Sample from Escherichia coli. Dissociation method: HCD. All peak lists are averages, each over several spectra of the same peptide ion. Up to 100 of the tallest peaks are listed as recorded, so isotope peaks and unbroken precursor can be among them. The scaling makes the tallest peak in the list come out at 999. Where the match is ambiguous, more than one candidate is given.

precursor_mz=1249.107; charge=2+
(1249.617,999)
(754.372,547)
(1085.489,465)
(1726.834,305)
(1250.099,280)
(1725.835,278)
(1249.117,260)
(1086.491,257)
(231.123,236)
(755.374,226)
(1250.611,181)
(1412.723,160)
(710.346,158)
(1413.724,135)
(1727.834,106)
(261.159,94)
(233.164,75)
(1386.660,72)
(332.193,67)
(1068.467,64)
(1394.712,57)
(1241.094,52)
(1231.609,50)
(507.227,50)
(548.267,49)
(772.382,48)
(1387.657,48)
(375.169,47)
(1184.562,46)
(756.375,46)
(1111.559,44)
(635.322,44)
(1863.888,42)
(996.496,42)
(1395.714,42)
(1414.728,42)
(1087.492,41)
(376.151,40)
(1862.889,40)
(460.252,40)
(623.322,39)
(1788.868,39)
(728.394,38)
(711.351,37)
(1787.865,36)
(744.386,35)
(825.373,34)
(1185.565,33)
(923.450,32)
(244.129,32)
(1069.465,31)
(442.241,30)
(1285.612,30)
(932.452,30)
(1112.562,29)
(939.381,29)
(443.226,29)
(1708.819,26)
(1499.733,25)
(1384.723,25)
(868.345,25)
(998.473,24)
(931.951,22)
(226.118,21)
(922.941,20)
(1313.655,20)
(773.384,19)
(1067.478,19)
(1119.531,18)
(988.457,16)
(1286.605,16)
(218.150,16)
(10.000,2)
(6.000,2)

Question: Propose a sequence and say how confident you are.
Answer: FIMDKHPEITTVPYDSYQNAK (99%)

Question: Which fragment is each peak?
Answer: 218.150 -> y2 | 332.193 -> y3 | 460.252 -> y4 | 710.346 -> y6 | 825.373 -> y7 | 1085.489 -> y9 | 1184.562 -> y10 | 1285.612 -> y11 | 1386.660 -> y12 | 1499.733 -> y13 | 1725.835 -> y15 | 1862.889 -> y16 | 931.951 -> y16^2+ | 261.159 -> b2 | 507.227 -> b4 | 635.322 -> b5 | 772.382 -> b6 | 998.473 -> b8 | 1111.559 -> b9 | 1313.655 -> b11 | 1412.723 -> b12 | 1787.865 -> b15 | 442.241 -> y4-H2O | 443.226 -> y4-NH3 | 1067.478 -> y9-H2O | 1068.467 -> y9-NH3 | 1708.819 -> y15-NH3 | 922.941 -> y16-H2O^2+ | 754.372 -> b6-H2O | 1394.712 -> b12-H2O | 233.164 -> a2 | 744.386 -> a6 | 1384.723 -> a12 | 1249.117 -> precursor^2+ | 244.129 -> int(DK) | 375.169 -> int(MDK) | 376.151 -> int(PYD) | 711.351 -> y6 iso1 | 755.374 -> b6-H2O iso1 | 756.375 -> b6-H2O iso2 | 773.384 -> b6 iso1 | 923.450 -> y16-H2O^2+ iso1 | 932.452 -> y16^2+ iso1 | 1069.465 -> y9-NH3 iso1 | 1086.491 -> y9 iso1 | 1087.492 -> y9 iso2 | 1112.562 -> b9 iso1 | 1185.565 -> y10 iso1 | 1286.605 -> y11 iso1 | 1387.657 -> y12 iso1 | 1395.714 -> b12-H2O iso1 | 1413.724 -> b12 iso1 | 1414.728 -> b12 iso2 | 1726.834 -> y15 iso1 | 1727.834 -> y15 iso2 | 1788.868 -> b15 iso1 | 1863.888 -> y16 iso1

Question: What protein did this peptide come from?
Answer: Putative ABC transporter arginine-binding protein 2 (artI, P30859), residues 140 to 160.

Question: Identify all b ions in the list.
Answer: b2, b4, b5, b6, b8, b9, b11, b12 and b15.